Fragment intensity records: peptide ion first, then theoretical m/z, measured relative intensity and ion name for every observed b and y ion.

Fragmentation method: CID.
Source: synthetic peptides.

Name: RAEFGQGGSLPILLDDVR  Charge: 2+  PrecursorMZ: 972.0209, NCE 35
<peaks>
274.19[80] "y(2)"
357.19[28] "b(3)"
389.21[202] "y(3)"
502.25[9] "b(10)^2+"
504.24[46] "y(4)"
504.26[46] "b(4)"
527.32[7] "y(9)^2+"
550.78[14] "b(11)^2+"
561.28[33] "b(5)"
599.35[7] "y(11)^2+"
607.32[23] "b(12)^2+"
617.33[32] "y(5)"
663.86[13] "b(13)^2+"
689.34[54] "b(6)"
691.89[7] "y(13)^2+"
720.40[16] "y(14)^2+"
720.40[16] "b(14)^2+"
730.41[68] "y(6)"
746.36[44] "b(7)"
793.93[20] "y(15)^2+"
803.38[48] "b(8)"
835.43[38] "b(16)^2+"
843.49[47] "y(7)"
858.45[44] "y(16)^2+"
890.41[109] "b(9)"
893.97[50] "y(17)^2+"
940.55[387] "y(8)"
1003.50[224] "b(10)"
1053.63[81] "y(9)"
1100.55[17] "b(11)"
1140.66[45] "y(10)"
1197.68[64] "y(11)"
1213.63[168] "b(12)"
1254.71[77] "y(12)"
1326.72[126] "b(13)"
1382.76[24] "y(13)"
1439.79[150] "y(14)"
1439.80[150] "b(14)"
1554.83[635] "b(15)"
1586.85[131] "y(15)"
1669.85[1000] "b(16)"
1715.90[31] "y(16)"
1768.92[174] "b(17)"
1786.93[105] "y(17)"
</peaks>

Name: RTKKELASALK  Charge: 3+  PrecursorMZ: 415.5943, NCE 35
<peaks>
147.11[105] "y(1)"
166.12[6] "y(3)^2+"
245.16[7] "y(5)^2+"
257.68[276] "b(4)^2+"
260.20[30] "y(2)"
322.20[204] "b(5)^2+"
331.23[37] "y(3)"
366.22[75] "y(7)^2+"
378.74[192] "b(6)^2+"
386.25[241] "b(3)"
418.27[3] "y(4)"
430.27[86] "y(8)^2+"
457.77[69] "b(8)^2+"
489.30[220] "y(5)"
493.29[314] "b(9)^2+"
494.31[88] "y(9)^2+"
514.35[117] "b(4)"
549.84[1000] "b(10)^2+"
602.39[168] "y(6)"
643.39[2] "b(5)"
731.43[98] "y(7)"
756.47[23] "b(6)"
827.51[21] "b(7)"
859.52[1] "y(8)"
914.54[10] "b(8)"
985.58[1] "b(9)"
</peaks>

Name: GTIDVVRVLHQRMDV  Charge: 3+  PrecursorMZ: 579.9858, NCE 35
<peaks>
233.11[10] "y(2)"
272.16[15] "b(3)"
364.15[214] "y(3)"
371.22[29] "b(7)^2+"
387.19[23] "b(4)"
393.19[58] "y(6)^2+"
420.75[30] "b(8)^2+"
477.29[25] "b(9)^2+"
486.26[77] "b(5)"
545.82[55] "b(10)^2+"
585.32[2] "b(6)"
609.85[24] "b(11)^2+"
626.85[185] "y(10)^2+"
648.31[87] "y(5)"
676.39[268] "y(11)^2+"
733.90[1000] "y(12)^2+"
741.43[72] "b(7)"
753.42[22] "b(13)^2+"
785.37[120] "y(6)"
790.44[482] "y(13)^2+"
810.94[51] "b(14)^2+"
840.49[46] "b(8)"
898.46[25] "y(7)"
953.58[38] "b(9)"
997.52[3] "y(8)"
1090.64[1] "b(10)"
</peaks>

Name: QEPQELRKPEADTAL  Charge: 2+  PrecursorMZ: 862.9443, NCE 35
<peaks>
258.11[10] "b(2)"
304.19[3] "y(3)"
355.16[82] "b(3)"
419.21[3] "y(4)"
441.23[4] "b(7)^2+"
483.22[2] "b(4)"
490.25[17] "y(5)"
505.27[2] "b(8)^2+"
557.32[10] "y(10)^2+"
612.26[15] "b(5)"
618.32[18] "b(10)^2+"
619.29[7] "y(6)"
621.84[7] "y(11)^2+"
653.84[15] "b(11)^2+"
711.35[203] "b(12)^2+"
716.35[169] "y(7)"
725.35[96] "b(6)"
734.39[1000] "y(13)^2+"
761.88[45] "b(13)^2+"
797.40[134] "b(14)^2+"
844.44[177] "y(8)"
881.45[37] "b(7)"
1000.54[60] "y(9)"
1009.54[125] "b(8)"
1106.60[4] "b(9)"
1113.63[88] "y(10)"
1235.64[19] "b(10)"
1242.67[19] "y(11)"
1306.68[6] "b(11)"
1370.73[4] "y(12)"
1421.70[7] "b(12)"
1467.78[85] "y(13)"
1522.75[1] "b(13)"
</peaks>

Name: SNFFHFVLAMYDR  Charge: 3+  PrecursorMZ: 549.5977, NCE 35
<peaks>
175.12[44] "y(1)"
202.08[78] "b(2)"
227.11[29] "y(3)^2+"
290.15[64] "y(2)"
292.63[75] "y(4)^2+"
317.14[16] "b(5)^2+"
328.15[128] "y(5)^2+"
349.15[35] "b(3)"
390.68[19] "b(6)^2+"
440.21[104] "b(7)^2+"
453.21[614] "y(3)"
496.75[417] "b(8)^2+"
507.76[19] "y(8)^2+"
532.27[1000] "b(9)^2+"
576.29[50] "y(9)^2+"
584.25[520] "y(4)"
597.79[402] "b(10)^2+"
633.28[66] "b(5)"
649.82[121] "y(10)^2+"
655.29[448] "y(5)"
679.32[65] "b(11)^2+"
723.36[426] "y(11)^2+"
736.84[5] "b(12)^2+"
768.37[290] "y(6)"
780.35[22] "b(6)"
780.38[22] "y(12)^2+"
867.44[7] "y(7)"
879.41[127] "b(7)"
992.50[83] "b(8)"
1014.51[17] "y(8)"
1063.54[45] "b(9)"
1194.58[9] "b(10)"
</peaks>

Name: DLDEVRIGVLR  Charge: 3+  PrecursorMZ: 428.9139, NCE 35
<peaks>
175.12[17] "y(1)"
194.14[1] "y(3)^2+"
229.12[152] "b(2)"
279.19[18] "y(5)^2+"
288.20[19] "y(2)"
344.15[52] "b(3)"
357.24[52] "y(6)^2+"
364.68[37] "b(6)^2+"
387.27[30] "y(3)"
421.22[16] "b(7)^2+"
444.29[36] "y(4)"
449.74[14] "b(8)^2+"
471.30[117] "y(8)^2+"
473.19[42] "b(4)"
499.27[15] "b(9)^2+"
528.81[1000] "y(9)^2+"
555.81[15] "b(10)^2+"
557.38[28] "y(5)"
572.26[10] "b(5)"
585.35[39] "y(10)^2+"
713.48[1] "y(6)"
728.36[13] "b(6)"
812.55[3] "y(7)"
898.46[1] "b(8)"
941.59[1] "y(8)"
</peaks>